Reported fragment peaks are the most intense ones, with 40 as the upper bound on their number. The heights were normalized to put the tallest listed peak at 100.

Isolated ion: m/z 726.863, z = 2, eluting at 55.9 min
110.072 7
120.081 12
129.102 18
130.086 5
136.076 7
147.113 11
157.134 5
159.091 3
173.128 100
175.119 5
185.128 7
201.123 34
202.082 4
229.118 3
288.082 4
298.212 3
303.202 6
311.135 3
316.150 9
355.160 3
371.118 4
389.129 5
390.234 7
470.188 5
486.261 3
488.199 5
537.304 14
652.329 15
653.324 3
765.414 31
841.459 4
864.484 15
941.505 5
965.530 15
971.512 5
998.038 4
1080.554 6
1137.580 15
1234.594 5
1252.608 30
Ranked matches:
#1 SLDGDTVLDFSGVK: 0.99
Modified residues: none
Elemental formula: C63H101N15O24
Monoisotopic mass: 1451.7144 Da
Cleavages seen: 11 of 13
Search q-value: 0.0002
Protein match: Core domain-containing protein (FRAAL5127, Q0RFH6)
Residues whose order the peaks leave open: S1-L2, G12-V13
Ion assignments: 120.081 -> imm(F), 129.102 -> y1-H2O+, 130.086 -> y1-NH3+, 147.113 -> y1+, 173.128 -> a2+, 201.123 -> b2+, 229.118 -> internal-LD, 288.082 -> internal-DGD, 303.202 -> y3+, 316.150 -> b3+, 355.160 -> b4-H2O+, 389.129 -> internal-DGDT, 390.234 -> y4+, 470.188 -> b5-H2O+, 488.199 -> b5+, 537.304 -> y5+, 652.329 -> y6+, 765.414 -> y7+, 864.484 -> y8+, 965.530 -> y9+, 1080.554 -> y10+, 1137.580 -> y11+, 1234.594 -> y12-H2O+, 1252.608 -> y12+

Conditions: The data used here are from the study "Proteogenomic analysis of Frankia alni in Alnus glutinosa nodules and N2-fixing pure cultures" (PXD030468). Species sampled: Frankia alni. Digest: trypsin. Instrument of acquisition: Q Exactive HF.